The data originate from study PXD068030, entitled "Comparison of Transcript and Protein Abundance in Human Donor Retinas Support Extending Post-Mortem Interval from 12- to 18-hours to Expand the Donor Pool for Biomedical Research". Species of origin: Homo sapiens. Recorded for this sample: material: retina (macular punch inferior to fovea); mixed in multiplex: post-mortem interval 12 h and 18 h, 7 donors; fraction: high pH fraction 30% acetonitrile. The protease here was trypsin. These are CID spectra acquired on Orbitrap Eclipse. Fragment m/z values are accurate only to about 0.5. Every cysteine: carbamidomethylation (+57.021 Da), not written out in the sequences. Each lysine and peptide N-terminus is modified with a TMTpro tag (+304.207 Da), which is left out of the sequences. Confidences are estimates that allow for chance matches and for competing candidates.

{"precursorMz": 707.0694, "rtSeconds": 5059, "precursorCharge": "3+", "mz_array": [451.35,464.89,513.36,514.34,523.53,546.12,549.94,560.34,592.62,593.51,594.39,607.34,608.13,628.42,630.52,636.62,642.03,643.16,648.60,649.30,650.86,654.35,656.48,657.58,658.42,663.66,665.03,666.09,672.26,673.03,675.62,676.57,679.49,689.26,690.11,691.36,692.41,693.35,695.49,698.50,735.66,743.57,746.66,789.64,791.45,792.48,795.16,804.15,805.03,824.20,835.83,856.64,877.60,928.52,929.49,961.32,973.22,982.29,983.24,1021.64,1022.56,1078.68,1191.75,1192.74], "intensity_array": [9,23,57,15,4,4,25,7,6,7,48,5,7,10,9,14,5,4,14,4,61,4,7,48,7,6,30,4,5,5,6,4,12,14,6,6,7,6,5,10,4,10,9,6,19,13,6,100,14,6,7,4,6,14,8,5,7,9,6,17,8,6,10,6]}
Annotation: y4 = 513.36, y5 = 628.42, y6 = 791.45, y7 = 928.52, y7²⁺ = 464.89, y9²⁺ = 549.94, y10²⁺ = 607.34, y11²⁺ = 689.26, b3 = 630.52, b4 = 743.57, b6 = 1021.64, b7 = 1078.68, b8 = 1191.75, b9²⁺ = 665.03, b10²⁺ = 746.66, b11²⁺ = 804.15, b14²⁺ = 973.22, y4 M+1 = 514.34, y7 M+1 = 929.49, b6 M+1 = 1022.56, b8 M+1 = 1192.74
First choice: VLLIYDGIHYDPLQR, confident, 99%
Molecular formula: C93[13C]7H156N22[15N]2O26; Calculated mass: 2118.1798 Da; Matched intensity: 48%; Cleavages seen: 10 of 14; Stretches of unproven order: V1-L3, P12-Q14